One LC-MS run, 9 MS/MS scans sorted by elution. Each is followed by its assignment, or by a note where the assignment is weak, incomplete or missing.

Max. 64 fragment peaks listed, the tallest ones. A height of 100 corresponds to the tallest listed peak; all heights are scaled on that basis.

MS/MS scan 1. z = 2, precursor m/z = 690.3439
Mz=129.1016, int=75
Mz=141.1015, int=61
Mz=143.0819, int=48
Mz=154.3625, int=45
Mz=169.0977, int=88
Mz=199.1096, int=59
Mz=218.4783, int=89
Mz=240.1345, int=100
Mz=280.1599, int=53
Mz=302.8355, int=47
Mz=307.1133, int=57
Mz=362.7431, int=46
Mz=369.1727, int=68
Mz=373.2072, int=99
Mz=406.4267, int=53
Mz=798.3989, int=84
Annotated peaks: y3 +PEK (373.2072); y7 (798.3989); b2 +AA (143.0819); y1-18 (129.1016); internal AAP (240.1345)
Rank 1: AAAPAAEPEAQPEK, probability 60%
Observed mass: 1378.673 Da

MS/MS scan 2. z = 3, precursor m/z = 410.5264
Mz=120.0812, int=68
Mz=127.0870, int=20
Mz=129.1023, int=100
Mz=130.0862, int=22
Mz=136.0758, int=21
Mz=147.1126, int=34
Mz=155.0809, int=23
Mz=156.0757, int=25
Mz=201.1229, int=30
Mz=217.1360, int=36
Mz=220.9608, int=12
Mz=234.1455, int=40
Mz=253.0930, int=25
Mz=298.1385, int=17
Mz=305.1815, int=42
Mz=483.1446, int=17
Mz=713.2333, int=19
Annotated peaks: y1 +K (147.1126); y2 +S (234.1455); y3 +A (305.1815); b6 (713.2333); y1-18 (129.1023); y1-17 (130.0862); internal HDDD (483.1446)
Rank 1: TEHDDDLVASK, probability 90%
Matched intensity: 50%
Cleavages seen: 4 of 10
Observed mass: 1228.557 Da

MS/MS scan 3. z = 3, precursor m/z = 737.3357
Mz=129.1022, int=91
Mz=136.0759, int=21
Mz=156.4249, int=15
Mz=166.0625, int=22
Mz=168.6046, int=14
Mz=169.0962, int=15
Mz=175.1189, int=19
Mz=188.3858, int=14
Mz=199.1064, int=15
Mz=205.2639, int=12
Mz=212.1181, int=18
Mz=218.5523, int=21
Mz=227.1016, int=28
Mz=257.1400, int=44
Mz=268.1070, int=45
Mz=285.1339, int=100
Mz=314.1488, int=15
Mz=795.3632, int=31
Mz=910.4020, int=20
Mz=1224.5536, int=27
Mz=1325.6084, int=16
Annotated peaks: y1 +R (175.1189); y7 (795.3632); y8 +D (910.4020); y11 +GKE (1224.5536); y12 +T (1325.6084); b2 +FH (285.1339); a2 (257.1400); internal PE-28 (199.1064); internal PE (227.1016); Y immonium (136.0759)
Rank 1: FHPENM(+15.99)ITGKEDASNNYAR, probability 90%
Matched intensity: 53%
Cleavages seen: 6 of 18
Observed mass: 2208.985 Da

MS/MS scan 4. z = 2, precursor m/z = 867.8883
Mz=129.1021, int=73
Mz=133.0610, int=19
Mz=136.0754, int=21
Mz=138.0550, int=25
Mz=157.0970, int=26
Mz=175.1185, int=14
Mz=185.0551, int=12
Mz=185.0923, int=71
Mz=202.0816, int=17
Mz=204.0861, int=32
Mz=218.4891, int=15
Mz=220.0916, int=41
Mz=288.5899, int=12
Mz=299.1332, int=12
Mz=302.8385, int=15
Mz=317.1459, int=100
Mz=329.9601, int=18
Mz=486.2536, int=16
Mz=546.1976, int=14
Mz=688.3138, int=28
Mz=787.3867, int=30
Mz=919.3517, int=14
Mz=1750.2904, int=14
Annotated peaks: y1 +N (133.0610); y2 +S (220.0916); y3 +P (317.1459); b4 (486.2536); b6 +SD (688.3138); b7 +V (787.3867); y2-18 (202.0816); y3-18 (299.1332); internal SP-28 (157.0970); internal SP (185.0923)
Rank 1: KLEDSDVIDDSNSPSN, probability 90%
Matched intensity: 56%
Cleavages seen: 6 of 15
Observed mass: 1733.762 Da

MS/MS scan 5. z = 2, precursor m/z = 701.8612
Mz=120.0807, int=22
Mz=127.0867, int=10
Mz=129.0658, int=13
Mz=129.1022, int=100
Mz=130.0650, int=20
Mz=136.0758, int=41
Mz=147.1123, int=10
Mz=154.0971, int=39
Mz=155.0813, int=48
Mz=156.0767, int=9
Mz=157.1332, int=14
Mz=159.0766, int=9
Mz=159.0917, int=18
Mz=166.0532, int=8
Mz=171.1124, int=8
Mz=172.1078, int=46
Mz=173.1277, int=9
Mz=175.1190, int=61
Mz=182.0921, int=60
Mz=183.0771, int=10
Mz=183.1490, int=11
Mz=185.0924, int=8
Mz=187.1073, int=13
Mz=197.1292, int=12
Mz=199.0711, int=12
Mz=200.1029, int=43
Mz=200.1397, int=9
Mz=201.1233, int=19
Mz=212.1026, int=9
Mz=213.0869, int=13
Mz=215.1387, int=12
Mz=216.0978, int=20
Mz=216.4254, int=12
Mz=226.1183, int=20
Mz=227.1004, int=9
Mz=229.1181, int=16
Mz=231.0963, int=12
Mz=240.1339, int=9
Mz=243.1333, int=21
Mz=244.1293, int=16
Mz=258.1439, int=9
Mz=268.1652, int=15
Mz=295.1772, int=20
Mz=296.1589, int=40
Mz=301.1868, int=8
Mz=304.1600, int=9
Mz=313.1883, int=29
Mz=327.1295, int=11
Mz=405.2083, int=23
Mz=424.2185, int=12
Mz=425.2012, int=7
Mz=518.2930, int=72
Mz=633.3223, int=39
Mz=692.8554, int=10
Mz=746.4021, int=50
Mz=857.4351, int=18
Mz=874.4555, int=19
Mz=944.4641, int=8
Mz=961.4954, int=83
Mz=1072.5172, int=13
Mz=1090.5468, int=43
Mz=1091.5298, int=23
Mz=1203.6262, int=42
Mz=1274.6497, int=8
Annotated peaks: y1 +R (175.1190); y2 +E (304.1600); y3 +T (405.2083); y4 +I (518.2930); y5 +D (633.3223); y6 +L (746.4021); y7 +Q (874.4555); y8 +S (961.4954); y9 +E (1090.5468); y10 +L (1203.6262); y11 +A (1274.6497); b2 +QA (200.1029); b3 +L (313.1883); y7-17 (857.4351); y8-17 (944.4641); y9-18 (1072.5172); b2-18 (182.0921); b2-17 (183.0771); b3-18 (295.1772); b3-17 (296.1589); b4-18 (424.2185); b4-17 (425.2012); a2 (172.1078); p-18^2+ (692.8554); internal IT-18 (197.1292); internal LD-28 (201.1233); internal TE-18 (213.0869); internal IT (215.1387); internal SQ (216.0978); internal LD (229.1181); internal TE (231.0963); internal LE (243.1333)
Rank 1: QALESQLDITER, probability 99%
Matched intensity: 61%
Cleavages seen: 11 of 11
Observed mass: 1401.708 Da

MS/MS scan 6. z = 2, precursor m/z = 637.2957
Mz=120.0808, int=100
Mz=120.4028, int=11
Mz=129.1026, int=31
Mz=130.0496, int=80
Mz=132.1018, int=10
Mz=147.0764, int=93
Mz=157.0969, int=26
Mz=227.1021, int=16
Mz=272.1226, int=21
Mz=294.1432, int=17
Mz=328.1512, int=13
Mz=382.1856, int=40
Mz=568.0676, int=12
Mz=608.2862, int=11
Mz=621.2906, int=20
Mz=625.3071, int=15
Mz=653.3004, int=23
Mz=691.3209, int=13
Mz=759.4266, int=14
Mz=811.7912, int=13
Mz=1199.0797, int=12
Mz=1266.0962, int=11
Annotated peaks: y1 +Q (147.0764); y2 +F (294.1432); y5 +PET (621.2906); b2 +VG (157.0969); b3 +D (272.1226); b6 +PFH (653.3004); y1-17 (130.0496); a2 (129.1026); a6 (625.3071); internal PE (227.1021); internal PET (328.1512); internal PFH (382.1856); F immonium (120.0808)
Rank 1: VGDPFHPETFQ, probability 99%
Matched intensity: 82%
Cleavages seen: 5 of 10
Observed mass: 1272.577 Da

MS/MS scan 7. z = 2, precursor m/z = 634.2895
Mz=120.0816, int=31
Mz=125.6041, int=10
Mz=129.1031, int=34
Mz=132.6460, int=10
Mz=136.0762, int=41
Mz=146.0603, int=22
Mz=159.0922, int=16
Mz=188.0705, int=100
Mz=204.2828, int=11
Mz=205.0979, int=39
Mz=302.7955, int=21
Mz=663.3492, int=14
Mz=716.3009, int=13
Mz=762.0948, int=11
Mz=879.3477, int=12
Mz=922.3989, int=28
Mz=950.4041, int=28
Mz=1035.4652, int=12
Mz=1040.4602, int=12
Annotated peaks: y1 +W (205.0979); b6 (716.3009); b7 +Y (879.3477); b8 +A (950.4041); a8 (922.3989); Y immonium (136.0762); W immonium (159.0922)
Rank 1: DNTDRNYAIW, probability 90%
Matched intensity: 38%
Cleavages seen: 4 of 9
Observed mass: 1266.564 Da

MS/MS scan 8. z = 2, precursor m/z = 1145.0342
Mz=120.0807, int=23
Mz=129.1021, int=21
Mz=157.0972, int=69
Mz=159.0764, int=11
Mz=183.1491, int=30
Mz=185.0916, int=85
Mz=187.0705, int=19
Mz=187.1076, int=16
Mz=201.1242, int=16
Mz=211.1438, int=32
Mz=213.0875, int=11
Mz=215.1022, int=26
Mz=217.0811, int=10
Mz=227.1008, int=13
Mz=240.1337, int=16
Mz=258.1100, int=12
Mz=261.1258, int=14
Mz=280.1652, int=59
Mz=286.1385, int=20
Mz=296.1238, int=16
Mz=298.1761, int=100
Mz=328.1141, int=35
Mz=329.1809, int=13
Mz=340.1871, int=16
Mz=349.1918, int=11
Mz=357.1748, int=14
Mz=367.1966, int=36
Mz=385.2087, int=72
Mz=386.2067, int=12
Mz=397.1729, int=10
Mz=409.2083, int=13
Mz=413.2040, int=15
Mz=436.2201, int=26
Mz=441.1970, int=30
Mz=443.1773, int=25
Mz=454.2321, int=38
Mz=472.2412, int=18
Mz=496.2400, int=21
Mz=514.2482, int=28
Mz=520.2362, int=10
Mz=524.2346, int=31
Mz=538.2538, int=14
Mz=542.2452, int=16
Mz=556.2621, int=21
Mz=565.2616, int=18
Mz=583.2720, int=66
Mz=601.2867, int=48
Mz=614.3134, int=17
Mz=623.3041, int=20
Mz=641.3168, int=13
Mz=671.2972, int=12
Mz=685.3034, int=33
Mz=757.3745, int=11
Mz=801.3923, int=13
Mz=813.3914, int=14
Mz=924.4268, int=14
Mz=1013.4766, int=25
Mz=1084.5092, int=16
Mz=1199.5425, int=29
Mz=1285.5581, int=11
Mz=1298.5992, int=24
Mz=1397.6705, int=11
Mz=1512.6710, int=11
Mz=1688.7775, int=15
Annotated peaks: y16 (1688.7775); b2 +SP (185.0916); b3 +L (298.1761); b4 +S (385.2087); b5 +S (472.2412); b6 +E (601.2867); b12 (1285.5581); y2-18 (159.0764); b3-18 (280.1652); b4-18 (367.1966); b5-18 (454.2321); b6-18 (583.2720); a2 (157.0972); internal PL-28 (183.1491); internal AD (187.0705); internal DV-28 (187.1076); internal LS (201.1242); internal PL (211.1438); internal DV (215.1022); internal SE (217.0811); internal EP (227.1008); internal AAD (258.1100); internal ADV (286.1385); internal KEA (329.1809); internal AADV (357.1748); internal EPSE (443.1773); internal PLSSE (514.2482); internal PSEEL (556.2621); internal PSEELE (685.3034)
Rank 1: SPLSSEPSEELEKEAADVVDAS, probability 85%
Matched intensity: 61%
Cleavages seen: 6 of 21
Observed mass: 2288.054 Da

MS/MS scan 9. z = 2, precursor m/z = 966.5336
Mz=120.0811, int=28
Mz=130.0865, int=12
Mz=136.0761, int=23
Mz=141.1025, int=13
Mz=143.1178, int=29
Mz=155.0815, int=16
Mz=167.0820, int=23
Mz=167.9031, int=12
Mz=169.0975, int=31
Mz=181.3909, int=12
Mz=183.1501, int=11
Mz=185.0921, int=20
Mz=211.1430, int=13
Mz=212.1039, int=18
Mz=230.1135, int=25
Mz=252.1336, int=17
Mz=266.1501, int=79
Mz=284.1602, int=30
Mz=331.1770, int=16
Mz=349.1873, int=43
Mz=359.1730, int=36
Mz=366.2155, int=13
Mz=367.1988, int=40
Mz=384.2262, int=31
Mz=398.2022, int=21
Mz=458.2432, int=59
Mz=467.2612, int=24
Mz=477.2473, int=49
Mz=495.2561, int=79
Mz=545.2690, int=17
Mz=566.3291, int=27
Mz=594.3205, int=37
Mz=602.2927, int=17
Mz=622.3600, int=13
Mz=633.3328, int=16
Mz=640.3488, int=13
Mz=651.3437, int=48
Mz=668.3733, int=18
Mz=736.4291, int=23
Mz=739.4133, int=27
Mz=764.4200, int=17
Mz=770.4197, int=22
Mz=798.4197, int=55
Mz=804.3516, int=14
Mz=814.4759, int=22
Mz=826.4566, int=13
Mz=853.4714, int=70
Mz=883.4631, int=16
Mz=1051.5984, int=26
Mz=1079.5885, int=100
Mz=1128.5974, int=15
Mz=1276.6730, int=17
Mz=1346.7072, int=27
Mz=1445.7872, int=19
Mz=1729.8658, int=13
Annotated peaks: y9 (853.4714); b2 +AP (169.0975); b7 (640.3488); b8 +V (739.4133); b9 +S (826.4566); b10 +G (883.4631); b12 +PV (1079.5885); b16 (1445.7872); a2 (141.1025); a12 (1051.5984); internal PGG (212.1039); internal PPA (266.1501); internal PGGF (359.1730); internal PPAT (367.1988); internal PATQ (398.2022); internal PGGFV (458.2432); internal PPATQ (495.2561); internal PGGFVS (545.2690); F immonium (120.0811)
Rank 1: APLPGGFVSGPVPPATQVGIA, probability 90%
Matched intensity: 46%
Cleavages seen: 7 of 20
Observed mass: 1931.053 Da

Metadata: Recorded for this sample: material: conidial surface peptides (trypsin shaving); medium: potato dextrose agar. enzyme=trypsin. Mass spectrometer used: Q Exactive HF.